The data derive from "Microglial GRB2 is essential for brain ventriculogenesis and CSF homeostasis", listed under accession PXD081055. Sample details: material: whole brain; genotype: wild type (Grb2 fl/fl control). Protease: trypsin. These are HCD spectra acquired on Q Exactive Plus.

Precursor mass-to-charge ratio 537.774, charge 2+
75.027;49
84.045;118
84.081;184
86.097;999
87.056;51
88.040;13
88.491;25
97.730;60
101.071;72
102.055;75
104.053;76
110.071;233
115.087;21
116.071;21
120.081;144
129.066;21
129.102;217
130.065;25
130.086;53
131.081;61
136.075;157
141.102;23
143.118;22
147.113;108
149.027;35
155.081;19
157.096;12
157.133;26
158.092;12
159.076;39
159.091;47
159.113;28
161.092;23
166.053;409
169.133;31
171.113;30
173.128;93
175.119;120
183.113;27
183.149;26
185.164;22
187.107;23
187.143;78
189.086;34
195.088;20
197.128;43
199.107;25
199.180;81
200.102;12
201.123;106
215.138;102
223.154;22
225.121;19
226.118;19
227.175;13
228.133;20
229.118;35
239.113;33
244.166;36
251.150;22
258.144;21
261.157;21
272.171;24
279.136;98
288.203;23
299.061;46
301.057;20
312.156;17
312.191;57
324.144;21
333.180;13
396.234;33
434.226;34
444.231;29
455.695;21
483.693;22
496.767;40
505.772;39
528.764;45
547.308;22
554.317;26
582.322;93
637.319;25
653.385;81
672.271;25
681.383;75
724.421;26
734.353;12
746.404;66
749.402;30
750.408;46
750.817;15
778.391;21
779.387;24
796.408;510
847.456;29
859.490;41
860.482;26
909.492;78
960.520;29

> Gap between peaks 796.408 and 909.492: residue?
The gap amounts to 113.084; the matching residue is leucine or isoleucine (L/I) at residue mass 113.084.

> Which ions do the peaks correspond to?
* 166.05 = y1 +M[+15.9949]
* 279.14 = y2 +L
* 396.23 = b4
* 681.38 = b6 +WV
* 796.41 = b7 +D
* 909.49 = b8 +L
* 102.06 = y1-CH4SO
* 215.14 = y2-CH4SO
* 778.39 = b7-H2O
* 779.39 = b7-NH3
* 653.39 = a6
* 505.77 = parent-CH4SO++
* 528.76 = parent-H2O++
* 86.10 = L/I immonium
* 88.04 = D immonium
* 104.05 = M immonium
* 159.09 = W immonium

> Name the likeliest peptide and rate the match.
RPAAWVDLM[+15.9949]
ID confidence: very strong, 98%
Also possible: none

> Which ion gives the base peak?
You are looking at L/I immonium at m/z 86.097, which corresponds to the immonium ion of leucine or isoleucine.

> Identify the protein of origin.
Heat shock 70 kDa protein 12A (Hspa12a, Q8K0U4), residues 375 to 383.

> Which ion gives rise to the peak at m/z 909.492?
The ion at m/z 909.492 is b8, corresponding to the first 8 residues (RPAAWVDL), charge 1+.

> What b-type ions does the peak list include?
b4, b6, b7 and b8.